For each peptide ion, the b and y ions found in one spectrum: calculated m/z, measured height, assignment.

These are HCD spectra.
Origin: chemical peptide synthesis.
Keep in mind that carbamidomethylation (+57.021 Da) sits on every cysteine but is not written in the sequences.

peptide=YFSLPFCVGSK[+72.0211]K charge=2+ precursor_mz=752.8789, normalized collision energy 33
mz[147.113]=14 y1
mz[311.139]=100 b2
mz[347.229]=16 y2
mz[398.171]=82 b3
mz[434.261]=15 y3
mz[491.282]=66 y4
mz[590.351]=36 y5

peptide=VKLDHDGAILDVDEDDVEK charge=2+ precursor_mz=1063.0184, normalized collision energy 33
mz[147.113]=52 y1
mz[276.155]=60 y2
mz[375.224]=46 y3
mz[490.251]=60 y4
mz[605.278]=40 y5
mz[708.367]=32 b6
mz[835.381]=31 y15++
mz[836.426]=55 b8
mz[849.347]=42 y7
mz[948.416]=37 y8
mz[949.510]=53 b9
mz[1062.594]=100 b10
mz[1177.621]=65 b11
mz[1417.669]=46 y13

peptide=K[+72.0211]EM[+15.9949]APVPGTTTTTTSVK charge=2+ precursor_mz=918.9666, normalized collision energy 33
mz[147.113]=5 y1
mz[246.181]=2 y2
mz[330.166]=25 b2
mz[333.213]=3 y3
mz[434.261]=3 y4
mz[477.201]=46 b3
mz[535.309]=3 y5
mz[547.290]=4 y11++
mz[548.238]=21 b4
mz[636.356]=4 y6
mz[645.291]=3 b5
mz[737.404]=4 y7
mz[744.360]=9 b6
mz[838.452]=5 y8
mz[939.499]=4 y9
mz[996.521]=5 y10
mz[1093.573]=100 y11
mz[1192.642]=5 y12
mz[1289.695]=52 y13
mz[1360.732]=11 y14
mz[1507.767]=2 y15

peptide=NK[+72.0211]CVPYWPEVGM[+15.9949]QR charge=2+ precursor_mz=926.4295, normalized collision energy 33
mz[175.119]=10 y1
mz[303.178]=2 y2
mz[315.166]=100 b2
mz[507.234]=6 y4
mz[509.742]=1 y8++
mz[606.303]=5 y5
mz[671.318]=2 b5
mz[832.398]=36 y7
mz[1018.477]=7 y8
mz[1181.541]=3 y9
mz[1278.594]=68 y10
mz[1377.662]=7 y11

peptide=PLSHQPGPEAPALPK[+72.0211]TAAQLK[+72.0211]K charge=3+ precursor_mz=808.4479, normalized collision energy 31
mz[147.113]=24 y1
mz[211.144]=8 b2
mz[282.150]=3 b5++
mz[298.176]=13 b3
mz[347.229]=12 y2
mz[435.235]=6 b4
mz[460.313]=10 y3
mz[472.235]=13 b9++
mz[507.754]=38 b10++
mz[556.280]=28 b11++
mz[563.294]=43 b5
mz[564.835]=93 y9++
mz[588.372]=6 y4
mz[591.799]=36 b12++
mz[621.377]=18 y10++
mz[648.341]=13 b13++
mz[659.409]=14 y5
mz[660.346]=5 b6
mz[730.446]=18 y6
mz[814.421]=2 b8
mz[831.493]=29 y7
mz[882.968]=1 b17++
mz[931.025]=3 y17++
mz[943.463]=12 b9
mz[1014.500]=38 b10
mz[1031.609]=16 y8
mz[1128.662]=100 y9
mz[1139.115]=1 b21++
mz[1163.642]=1 y21++
mz[1182.590]=8 b12
mz[1295.674]=30 b13
mz[1409.836]=5 y12